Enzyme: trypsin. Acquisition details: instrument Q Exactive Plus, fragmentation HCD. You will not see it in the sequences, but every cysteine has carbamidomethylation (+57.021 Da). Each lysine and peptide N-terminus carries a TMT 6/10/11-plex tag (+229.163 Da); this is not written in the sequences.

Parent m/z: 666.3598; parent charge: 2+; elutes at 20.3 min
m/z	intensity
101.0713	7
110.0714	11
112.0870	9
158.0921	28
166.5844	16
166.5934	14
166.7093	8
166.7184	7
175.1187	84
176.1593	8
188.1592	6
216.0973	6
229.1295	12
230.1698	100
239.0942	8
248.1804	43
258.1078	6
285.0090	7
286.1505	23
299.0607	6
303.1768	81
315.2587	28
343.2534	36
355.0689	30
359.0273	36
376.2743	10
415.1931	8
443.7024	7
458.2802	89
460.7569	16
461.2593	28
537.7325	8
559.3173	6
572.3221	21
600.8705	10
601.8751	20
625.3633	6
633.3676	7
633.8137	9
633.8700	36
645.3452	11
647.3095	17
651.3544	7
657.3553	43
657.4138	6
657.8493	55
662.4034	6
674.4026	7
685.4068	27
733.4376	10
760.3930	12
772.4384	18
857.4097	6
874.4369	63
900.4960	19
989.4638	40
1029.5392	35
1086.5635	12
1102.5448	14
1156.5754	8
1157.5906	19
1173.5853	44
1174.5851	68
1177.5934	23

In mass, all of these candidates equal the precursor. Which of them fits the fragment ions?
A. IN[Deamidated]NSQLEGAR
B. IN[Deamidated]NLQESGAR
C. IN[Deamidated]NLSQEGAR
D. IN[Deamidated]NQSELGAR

The answer is C. b and y ions matched: 12 for A, 13 for B, 15 for C and 11 for D.

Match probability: 99%
What each peak is: imm Q = 101.0713; imm R-NH3 = 112.0870; y1-NH3 = 158.0921; y1 = 175.1187; internal SQ = 216.0973; y2-NH3 = 229.1295; cleaved tag = 230.1698; internal QE = 258.1078; y3-NH3 = 286.1505; y3 = 303.1768; a1 = 315.2587; b1 = 343.2534; y4-NH3 = 415.1931; b2 = 458.2802; b3 = 572.3221; y6 = 647.3095; precursor-H2O++ = 657.3553; a4 = 657.4138; precursor-NH3++ = 657.8493; b4 = 685.4068; y7 = 760.3930; b5 = 772.4384; y8-NH3 = 857.4097; y8 = 874.4369; b6 = 900.4960; y9 = 989.4638; b7 = 1029.5392; b8 = 1086.5635; b9 = 1157.5906